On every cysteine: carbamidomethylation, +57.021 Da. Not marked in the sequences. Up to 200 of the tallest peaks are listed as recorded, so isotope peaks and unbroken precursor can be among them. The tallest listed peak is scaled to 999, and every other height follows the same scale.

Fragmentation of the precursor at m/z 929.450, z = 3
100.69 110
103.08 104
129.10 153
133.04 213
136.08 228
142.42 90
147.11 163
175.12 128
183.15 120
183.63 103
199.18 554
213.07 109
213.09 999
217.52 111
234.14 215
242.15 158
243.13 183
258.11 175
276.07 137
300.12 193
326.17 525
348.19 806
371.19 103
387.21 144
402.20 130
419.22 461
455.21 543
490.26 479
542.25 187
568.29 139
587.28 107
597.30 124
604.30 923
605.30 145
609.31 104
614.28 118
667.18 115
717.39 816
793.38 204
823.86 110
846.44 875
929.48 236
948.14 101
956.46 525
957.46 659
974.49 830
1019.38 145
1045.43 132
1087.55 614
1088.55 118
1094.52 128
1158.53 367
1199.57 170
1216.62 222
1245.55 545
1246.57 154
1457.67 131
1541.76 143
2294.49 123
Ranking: {"LLCDKYYMASPDLEIQEINAANSK": "firm"}
Theoretical neutral mass: 2785.3303 Da
Backbone bonds with an ion: 16 of 23
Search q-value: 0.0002
Protein: [Pyruvate dehydrogenase (acetyl-transferring)] kinase isozyme 2, mitochondrial (PDK2, Q15119)
Residues: 210-233
Species: Homo sapiens
Ion assignments: y1+ 147.11; y2+ 234.14; y3+ 348.19; y4+ 419.22; y5+ 490.26; y6+ 604.30; y7+ 717.39; y8+ 846.44; y9+ 974.49; y11+ 1216.62; y14+ 1541.76; b3+ 387.21; b6+ 793.38; b7+ 956.46; b9+ 1158.53; b10+ 1245.55; b12+ 1457.67; y1-H2O+ 129.10; y4-NH3+ 402.20; y6-NH3+ 587.28; y9-NH3+ 957.46; b10-H2O++ 614.28; a2+ 199.18; PD internal 213.09; IQ internal 242.15; LE internal 243.13; QE internal 258.11; CD internal 276.07; SPD internal 300.12; PDL internal 326.17; EIQ internal 371.19; PDLE internal 455.21; PDLEI internal 568.29; imm. C(cam) 133.04; imm. Y 136.08; y6+ M+1 605.30

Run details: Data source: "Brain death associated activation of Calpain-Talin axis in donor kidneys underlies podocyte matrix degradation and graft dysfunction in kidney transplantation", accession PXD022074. The biological material was derived from Homo sapiens. Experimental condition: run type: fraction series; material: kidney cortex biopsy, pooled; fraction: gel slice 15. Protein digestion was performed with trypsin. Acquisition instrument: Q Exactive HF.